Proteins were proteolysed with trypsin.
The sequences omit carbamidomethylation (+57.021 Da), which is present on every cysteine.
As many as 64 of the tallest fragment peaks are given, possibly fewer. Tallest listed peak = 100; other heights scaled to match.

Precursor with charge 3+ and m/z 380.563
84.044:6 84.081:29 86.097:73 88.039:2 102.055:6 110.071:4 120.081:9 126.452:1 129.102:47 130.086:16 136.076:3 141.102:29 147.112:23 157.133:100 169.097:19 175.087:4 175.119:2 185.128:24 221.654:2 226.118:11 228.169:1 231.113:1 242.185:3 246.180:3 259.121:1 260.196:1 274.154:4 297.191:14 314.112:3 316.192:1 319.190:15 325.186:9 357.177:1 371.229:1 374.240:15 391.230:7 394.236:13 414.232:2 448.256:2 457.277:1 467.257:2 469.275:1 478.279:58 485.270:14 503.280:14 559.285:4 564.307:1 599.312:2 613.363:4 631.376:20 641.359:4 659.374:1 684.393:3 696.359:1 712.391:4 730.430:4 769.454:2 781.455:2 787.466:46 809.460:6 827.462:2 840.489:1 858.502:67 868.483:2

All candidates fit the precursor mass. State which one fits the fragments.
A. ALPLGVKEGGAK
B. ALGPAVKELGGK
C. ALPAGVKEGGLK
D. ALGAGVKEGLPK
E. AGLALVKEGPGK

Option C. Count of matched b and y ions: 4 for A, 7 for B, 11 for C, 4 for D and 1 for E.

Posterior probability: 99%
Fragment assignments: immonium E-H2O at 84.044; immonium K-NH3 at 84.081; immonium L/I at 86.097; immonium E at 102.055; y1-H2O at 129.102; y1-NH3 at 130.086; int(PA-CO) at 141.102; y1 at 147.112; a2 at 157.133; int(PA) at 169.097; b2 at 185.128; int(PAG) at 226.118; int(VK) at 228.169; y2-H2O at 242.185; y2 at 260.196; y6(2+) at 316.192; y10(3+) at 319.190; int(PAGV) at 325.186; int(EGGL) at 357.177; y4 at 374.240; y8(2+) at 394.236; int(GVKE) at 414.232; y10-H2O(2+) at 469.275; y10(2+) at 478.279; y5-H2O at 485.270; y5 at 503.280; y6-H2O at 613.363; y6 at 631.376; y8-H2O at 769.454; y8 at 787.466; y9-H2O at 840.489; y9 at 858.502